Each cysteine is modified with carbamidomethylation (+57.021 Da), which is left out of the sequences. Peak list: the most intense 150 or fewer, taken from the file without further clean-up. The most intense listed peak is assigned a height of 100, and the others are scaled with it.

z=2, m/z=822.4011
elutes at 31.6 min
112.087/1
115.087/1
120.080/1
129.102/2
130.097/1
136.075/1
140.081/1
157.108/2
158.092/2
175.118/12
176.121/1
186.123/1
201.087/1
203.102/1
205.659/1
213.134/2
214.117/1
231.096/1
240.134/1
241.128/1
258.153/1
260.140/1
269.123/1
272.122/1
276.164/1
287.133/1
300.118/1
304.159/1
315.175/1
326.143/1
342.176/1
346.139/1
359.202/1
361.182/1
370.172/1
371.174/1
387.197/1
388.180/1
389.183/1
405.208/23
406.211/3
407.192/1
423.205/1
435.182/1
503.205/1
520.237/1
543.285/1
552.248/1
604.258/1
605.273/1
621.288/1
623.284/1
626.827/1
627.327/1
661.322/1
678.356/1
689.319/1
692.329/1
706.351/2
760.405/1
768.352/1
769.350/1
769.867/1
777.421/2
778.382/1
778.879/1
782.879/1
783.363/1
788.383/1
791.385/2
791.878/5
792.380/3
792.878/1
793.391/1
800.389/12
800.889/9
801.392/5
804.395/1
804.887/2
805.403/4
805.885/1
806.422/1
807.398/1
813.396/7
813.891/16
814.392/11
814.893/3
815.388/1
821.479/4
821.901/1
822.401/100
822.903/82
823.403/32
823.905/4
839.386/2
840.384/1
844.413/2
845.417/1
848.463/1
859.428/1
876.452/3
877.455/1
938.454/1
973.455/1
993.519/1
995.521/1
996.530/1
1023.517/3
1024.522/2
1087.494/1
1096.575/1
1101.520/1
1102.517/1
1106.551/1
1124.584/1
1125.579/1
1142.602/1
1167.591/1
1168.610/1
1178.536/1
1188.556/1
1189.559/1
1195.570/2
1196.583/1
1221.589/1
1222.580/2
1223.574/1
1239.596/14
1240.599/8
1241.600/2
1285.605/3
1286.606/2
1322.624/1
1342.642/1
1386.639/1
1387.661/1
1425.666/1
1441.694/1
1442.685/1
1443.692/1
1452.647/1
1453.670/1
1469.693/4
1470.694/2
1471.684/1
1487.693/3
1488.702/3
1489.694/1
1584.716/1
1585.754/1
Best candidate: RTTPSYVAFTDTER - near certain
Calculated monoisotopic mass: 1642.7951 Da | Error: -4.5 ppm | Share of listed intensity explained: 82% | Bond coverage: 13 of 13 | Observed mass: 1642.788 Da | Order taken from the database: none
Peak identities: [(112.087, "immonium R-NH3"), (120.080, "immonium F"), (136.075, "immonium Y"), (157.108, "y1-H2O"), (158.092, "y1-NH3"), (175.118, "y1"), (176.121, "y1 M+1"), (203.102, "int(TT)"), (231.096, "int(TE)"), (241.128, "b2-NH3"), (258.153, "b2"), (287.133, "y2-NH3"), (304.159, "y2"), (342.176, "b3-NH3"), (359.202, "b3"), (387.197, "y3-H2O"), (388.180, "y3-NH3"), (405.208, "y3"), (406.211, "y3 M+1"), (503.205, "y4-NH3"), (520.237, "y4"), (543.285, "b5"), (604.258, "y5-NH3"), (621.288, "y5"), (678.356, "a6"), (689.319, "b6-NH3"), (706.351, "b6"), (768.352, "y6"), (769.350, "y6 M+1"), (777.421, "a7"), (788.383, "b7-NH3"), (805.403, "b7"), (813.396, "p-H2O++"), (813.891, "p-NH3++"), (814.392, "p-NH3++ M+1"), (814.893, "p-NH3++ M+2"), (815.388, "p-NH3++ M+3"), (822.401, "p++"), (822.903, "p++ M+1"), (823.403, "p++ M+2"), (823.905, "p++ M+3"), (839.386, "y7"), (840.384, "y7 M+1"), (848.463, "a8"), (859.428, "b8-NH3"), (876.452, "b8"), (877.455, "b8 M+1"), (938.454, "y8"), (995.521, "a9"), (996.530, "a9 M+1"), (1023.517, "b9"), (1024.522, "b9 M+1"), (1096.575, "a10"), (1101.520, "y9"), (1102.517, "y9 M+1"), (1106.551, "b10-H2O"), (1124.584, "b10"), (1125.579, "b10 M+1"), (1188.556, "y10"), (1189.559, "y10 M+1"), (1221.589, "b11-H2O"), (1222.580, "b11-NH3"), (1223.574, "b11-NH3 M+1"), (1239.596, "b11"), (1240.599, "b11 M+1"), (1241.600, "b11 M+2"), (1285.605, "y11"), (1286.606, "y11 M+1"), (1322.624, "b12-H2O"), (1386.639, "y12"), (1441.694, "a13"), (1452.647, "b13-NH3"), (1469.693, "b13"), (1470.694, "b13 M+1"), (1487.693, "y13"), (1488.702, "y13 M+1"), (1489.694, "y13 M+2")]

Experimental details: Material from Homo sapiens was analysed. Fragmentation mode: HCD.